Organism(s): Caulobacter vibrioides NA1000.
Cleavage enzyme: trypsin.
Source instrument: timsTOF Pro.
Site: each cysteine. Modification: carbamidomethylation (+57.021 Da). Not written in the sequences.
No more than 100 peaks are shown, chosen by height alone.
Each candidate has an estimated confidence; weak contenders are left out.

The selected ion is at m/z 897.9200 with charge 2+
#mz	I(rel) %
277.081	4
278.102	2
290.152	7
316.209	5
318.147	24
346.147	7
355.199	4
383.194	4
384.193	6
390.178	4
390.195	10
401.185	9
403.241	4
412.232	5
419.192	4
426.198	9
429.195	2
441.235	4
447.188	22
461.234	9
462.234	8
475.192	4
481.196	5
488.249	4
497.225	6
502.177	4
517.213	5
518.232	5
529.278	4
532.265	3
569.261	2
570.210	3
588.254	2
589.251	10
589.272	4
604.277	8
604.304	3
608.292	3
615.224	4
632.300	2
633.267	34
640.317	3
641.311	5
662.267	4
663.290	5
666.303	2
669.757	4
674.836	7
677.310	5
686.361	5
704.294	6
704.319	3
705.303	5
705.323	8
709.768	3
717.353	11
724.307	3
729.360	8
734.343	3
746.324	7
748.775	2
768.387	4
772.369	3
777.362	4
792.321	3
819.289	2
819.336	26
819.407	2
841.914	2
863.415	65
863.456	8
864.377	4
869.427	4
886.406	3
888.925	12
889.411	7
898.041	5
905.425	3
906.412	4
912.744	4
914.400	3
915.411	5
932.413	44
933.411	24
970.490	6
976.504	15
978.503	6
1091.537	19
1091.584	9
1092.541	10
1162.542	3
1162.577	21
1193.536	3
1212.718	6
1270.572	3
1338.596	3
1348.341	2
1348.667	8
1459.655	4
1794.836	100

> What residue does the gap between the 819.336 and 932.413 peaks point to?
The difference is 113.077, which corresponds to leucine or isoleucine (L/I), residue mass 113.084.

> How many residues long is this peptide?
17 residues in total.

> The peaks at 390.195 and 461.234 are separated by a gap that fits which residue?
Observed difference: 71.039. Matching residue: alanine (A). Residue mass: 71.037.

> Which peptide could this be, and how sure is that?
M(+15.99)GLEWADIPYAAAEGGK
Match probability: 0.99

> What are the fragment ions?
390.195: y4, 461.234: y5, 532.265: y6, 863.415: y9, 976.504: y10, 1091.537: y11, 1162.577: y12, 1348.667: y13, 674.836: y13++, 318.147: b3, 447.188: b4, 633.267: b5, 704.319: b6, 819.336: b7, 932.413: b8, 666.303: y13-NH3++, 1459.655: y14-H2O, 914.400: b8-H2O, 290.152: a3, 419.192: a4, 888.925: prec-H2O++, 889.411: prec-NH3++, 1794.836: prec, 933.411: b8 isotope, 1092.541: y11 isotope

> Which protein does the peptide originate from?
Amino acid permease (CCNA_01242, A0A0H3C7N3), residues 326 to 342.

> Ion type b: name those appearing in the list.
b3, b4, b5, b6, b7 and b8.